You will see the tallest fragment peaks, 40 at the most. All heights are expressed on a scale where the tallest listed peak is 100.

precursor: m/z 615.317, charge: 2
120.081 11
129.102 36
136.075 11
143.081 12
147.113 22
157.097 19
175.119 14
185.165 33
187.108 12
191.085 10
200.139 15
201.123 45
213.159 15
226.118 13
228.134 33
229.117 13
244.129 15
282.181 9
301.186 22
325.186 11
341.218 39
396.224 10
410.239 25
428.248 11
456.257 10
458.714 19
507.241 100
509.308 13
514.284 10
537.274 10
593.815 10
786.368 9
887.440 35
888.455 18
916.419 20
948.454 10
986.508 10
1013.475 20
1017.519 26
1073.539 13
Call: (+43.01)-LSVSNMVHTAK
Probability correct: 0.99
PTMs: carbamylation on the N-terminus; Monoisotopic mass: 1228.6234 Da; Source protein: Rab3 GTPase-activating protein catalytic subunit (RAB3GAP1, Q15042); Protein positions: 378-388; Species: Homo sapiens; Precursor neutral mass: 1228.619 Da
Assigned peaks: y1 = 147.113; y4 = 456.257; y8 = 887.440; y9 = 986.508; y10 = 1073.539; y10++ = 537.274; b1 = 157.097; b2 = 244.129; y2-H2O = 200.139; y2-NH3 = 201.123; y3-H2O = 301.186; b2-H2O = 226.118; b3-H2O = 325.186; a1 = 129.102

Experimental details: The sample is from Homo sapiens. Sample details: material: primary fallopian tube epithelial cells. The protease used was trypsin. Fragmentation technique: HCD.